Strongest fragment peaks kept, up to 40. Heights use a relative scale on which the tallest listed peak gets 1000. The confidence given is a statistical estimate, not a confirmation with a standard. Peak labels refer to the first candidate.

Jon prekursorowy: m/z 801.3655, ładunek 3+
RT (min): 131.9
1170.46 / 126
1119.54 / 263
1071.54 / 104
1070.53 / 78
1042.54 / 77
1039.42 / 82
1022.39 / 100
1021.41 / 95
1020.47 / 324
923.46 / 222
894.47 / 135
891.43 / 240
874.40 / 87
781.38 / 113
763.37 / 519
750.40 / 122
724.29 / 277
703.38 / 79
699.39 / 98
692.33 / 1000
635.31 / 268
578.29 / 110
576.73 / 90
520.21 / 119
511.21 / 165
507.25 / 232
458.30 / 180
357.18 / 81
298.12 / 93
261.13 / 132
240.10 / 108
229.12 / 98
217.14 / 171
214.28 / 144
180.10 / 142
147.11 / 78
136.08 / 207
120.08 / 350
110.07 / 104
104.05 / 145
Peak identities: 104.05 [M immonium]; 136.08 [Y immonium]; 229.12 [int(VE)]; 261.13 [b2]; 357.18 [int(VEQ)]; 507.25 [y5]; 578.29 [y6]; 635.31 [y7]; 692.33 [y8]; 724.29 [b6]; 763.37 [y9]; 874.40 [y10-NH3]; 891.43 [y10]; 1020.47 [y11]; 1021.41 [b9-H2O]; 1022.39 [b9-NH3]; 1039.42 [b9]; 1119.54 [y12]; 1170.46 [b10]
Candidates, best first:
#1 LM[+15.9949]YEGNPMSMIVEQAGGASSTGR - 0.99
Modified residues: oxidation on M2 | Mass error: +1.4 ppm | Cleavages seen: 12 of 22 | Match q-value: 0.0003 | Observed mass: 2401.075 Da | Residues the ladder does not order: L1-M2, Y3-N6, P7-S9, S19-R23

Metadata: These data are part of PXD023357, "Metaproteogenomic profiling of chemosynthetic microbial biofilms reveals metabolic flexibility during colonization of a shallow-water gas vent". Conditions of this sample: organism: microbial mat metagenome (Epsilon- and Gammaproteobacteria); material: filamentous microbial biofilm; setting: shallow-water marine gas vent, about 3 m depth; extract: total protein, Laemmli buffer and urea, in-gel trypsin digest; method: label-free nanoLC-MS/MS, C18, Q Exactive HF, data-dependent acquisition. Cleavage enzyme: trypsin.